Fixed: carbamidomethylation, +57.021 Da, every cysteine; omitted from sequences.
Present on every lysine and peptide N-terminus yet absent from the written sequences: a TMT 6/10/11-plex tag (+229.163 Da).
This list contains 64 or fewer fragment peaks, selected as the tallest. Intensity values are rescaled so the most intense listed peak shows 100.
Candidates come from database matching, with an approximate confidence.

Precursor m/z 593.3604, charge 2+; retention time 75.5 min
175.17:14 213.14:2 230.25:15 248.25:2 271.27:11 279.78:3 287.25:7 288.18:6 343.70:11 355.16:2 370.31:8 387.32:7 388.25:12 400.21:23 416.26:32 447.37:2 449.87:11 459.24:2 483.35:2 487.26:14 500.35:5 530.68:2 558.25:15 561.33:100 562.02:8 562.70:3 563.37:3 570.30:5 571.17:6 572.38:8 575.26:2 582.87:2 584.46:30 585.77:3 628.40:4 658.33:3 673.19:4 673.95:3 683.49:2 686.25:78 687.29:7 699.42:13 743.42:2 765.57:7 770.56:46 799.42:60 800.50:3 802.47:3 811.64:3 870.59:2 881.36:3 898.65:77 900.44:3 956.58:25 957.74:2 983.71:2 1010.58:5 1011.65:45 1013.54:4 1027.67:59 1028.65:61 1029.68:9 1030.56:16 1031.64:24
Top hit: GEAAQIVLR
Estimated probability: 0.99
Calculated monoisotopic mass: 1184.7080 Da | Precursor mass error: -1.5 ppm | Explained intensity: 53% | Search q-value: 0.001 | Protein match: Band 7 domain-containing protein (PAPYR_3000, A0ABQ8UQP2) | Location: 254-262 | Protein's organism: Paratrimastix pyriformis
Labelled peaks: 175.17 y1 +R, 288.18 y2 +L, 387.32 y3 +V, 500.35 y4 +I, 628.40 y5 +Q, 699.42 y6 +A, 770.56 y7 +A, 287.25 b1 +G, 416.26 b2 +E, 487.26 b3 +A, 558.25 b4 +A, 686.25 b5 +Q, 799.42 b6 +I, 898.65 b7 +V, 1011.65 b8 +L, 271.27 y2-17, 370.31 y3-17, 483.35 y4-17, 388.25 a2, 459.24 a3, 658.33 a5, 584.46 p-18(2+), 687.29 b5 iso1, 800.50 b6 iso1

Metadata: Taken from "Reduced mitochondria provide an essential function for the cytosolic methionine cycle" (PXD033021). Taxonomy: Paratrimastix pyriformis. Experimental condition: material: cells; tmt channels: differential centrifugation subcellular fractions (LOPIT). Digestion: trypsin. The measurements used Orbitrap Fusion as the mass spectrometer and CID for fragmentation. Fragment tolerance: 0.5 m/z.